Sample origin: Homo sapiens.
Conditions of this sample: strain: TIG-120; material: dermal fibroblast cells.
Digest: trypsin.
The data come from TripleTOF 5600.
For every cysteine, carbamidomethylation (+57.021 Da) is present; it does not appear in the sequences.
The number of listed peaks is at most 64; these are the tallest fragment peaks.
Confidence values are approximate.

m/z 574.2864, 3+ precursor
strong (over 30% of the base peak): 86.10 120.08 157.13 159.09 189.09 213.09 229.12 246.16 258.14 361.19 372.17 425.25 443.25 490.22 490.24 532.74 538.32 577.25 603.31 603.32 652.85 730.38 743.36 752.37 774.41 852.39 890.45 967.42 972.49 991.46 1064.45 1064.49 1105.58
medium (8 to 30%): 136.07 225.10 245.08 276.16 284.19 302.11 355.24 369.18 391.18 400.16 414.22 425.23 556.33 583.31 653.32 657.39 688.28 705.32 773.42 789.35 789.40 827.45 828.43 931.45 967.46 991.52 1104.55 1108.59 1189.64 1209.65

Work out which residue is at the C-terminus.
Residue: lysine (K).

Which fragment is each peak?
391.18,y3 +DEK
577.25,y4 +W
705.32,y5 +Q
852.39,y6 +F
967.42,y7 +D
1064.49,y8 +P
532.74,y8^2
443.25,b4
556.33,b5 +I
657.39,b6 +T
258.14,y2-H2O
688.28,y5-NH3
425.25,b4-H2O
538.32,b5-H2O
86.10,L/I immonium
159.09,W immonium

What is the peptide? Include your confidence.
VELTITPDFQWDEK (prob. 0.99)

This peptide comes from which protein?
U5 small nuclear ribonucleoprotein 200 kDa helicase (SNRNP200, O75643), residues 1200 to 1213.

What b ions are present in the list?
b4, b5 and b6.